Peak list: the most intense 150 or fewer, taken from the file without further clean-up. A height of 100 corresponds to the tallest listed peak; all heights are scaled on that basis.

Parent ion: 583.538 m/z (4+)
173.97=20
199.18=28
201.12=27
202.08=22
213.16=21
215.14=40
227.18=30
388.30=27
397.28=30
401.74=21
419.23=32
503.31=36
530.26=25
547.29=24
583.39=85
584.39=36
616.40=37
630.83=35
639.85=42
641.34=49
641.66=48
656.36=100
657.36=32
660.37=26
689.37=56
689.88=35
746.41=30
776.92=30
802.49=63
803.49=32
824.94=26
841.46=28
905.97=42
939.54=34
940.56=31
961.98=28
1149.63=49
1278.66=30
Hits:
1. NDYQEEFQKVKDFLQSQGK (90%)
Modifications: none
Chemical formula: C103H155N27O35
Theoretical neutral mass: 2330.1179 Da
Intensity explained: 20%
Bonds covered: 7 of 18
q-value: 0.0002
From protein: Aminopeptidase B (Rnpep, Q8VCT3)
Precursor neutral mass: 2330.123 Da
Residues whose order the peaks leave open: N1-Q4, F7-K9, V10-F13, S16-K19
Identified fragments:
mz,ion
1149.63,y10
905.97,y15++
419.23,y4
776.92,y13++
841.46,y14++
660.37,y6
530.26,y5-NH3
547.29,y5
202.08,a2

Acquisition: Source organism: Mus musculus. Proteolysis: trypsin. The fragmentation method was HCD, and the measurements were made on Orbitrap Exploris 480.